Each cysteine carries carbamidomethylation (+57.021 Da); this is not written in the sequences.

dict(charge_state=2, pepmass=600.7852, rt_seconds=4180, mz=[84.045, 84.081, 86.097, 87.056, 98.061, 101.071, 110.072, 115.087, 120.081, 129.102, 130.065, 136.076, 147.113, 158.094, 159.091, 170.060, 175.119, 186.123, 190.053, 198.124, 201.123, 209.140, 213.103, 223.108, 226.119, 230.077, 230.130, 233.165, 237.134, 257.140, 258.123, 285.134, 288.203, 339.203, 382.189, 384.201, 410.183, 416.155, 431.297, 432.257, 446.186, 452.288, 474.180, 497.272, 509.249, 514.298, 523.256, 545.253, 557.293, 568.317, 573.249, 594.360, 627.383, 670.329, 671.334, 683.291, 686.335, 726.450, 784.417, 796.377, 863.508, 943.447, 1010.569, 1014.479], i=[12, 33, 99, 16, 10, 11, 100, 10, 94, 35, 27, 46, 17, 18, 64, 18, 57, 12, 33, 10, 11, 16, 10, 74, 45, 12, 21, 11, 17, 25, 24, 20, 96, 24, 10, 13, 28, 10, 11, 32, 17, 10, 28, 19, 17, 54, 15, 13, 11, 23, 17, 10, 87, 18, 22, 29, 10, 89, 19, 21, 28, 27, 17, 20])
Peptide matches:
* WAFLCAYNR (confidence 0.99)
Chemical formula: C56H77N15O13S; Monoisotopic mass: 1199.5546 Da; Bond coverage: 6 of 8; Order not fixed by the main ion series: A6-N8
Interpreted peaks: 86.097 is imm(L/I) | 87.056 is imm(N) | 120.081 is imm(F) | 136.076 is imm(Y) | 158.094 is y1-NH3 | 159.091 is imm(W) | 175.119 is y1 | 230.130 is a2 | 258.123 is b2 | 523.256 is y4 | 683.291 is y5 | 796.377 is y6 | 943.447 is y7 | 1014.479 is y8

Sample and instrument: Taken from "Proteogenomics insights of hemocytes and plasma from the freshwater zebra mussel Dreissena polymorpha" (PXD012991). Organism(s): Dreissena polymorpha. The enzyme used for digestion was trypsin. The peptides were measured on Q Exactive.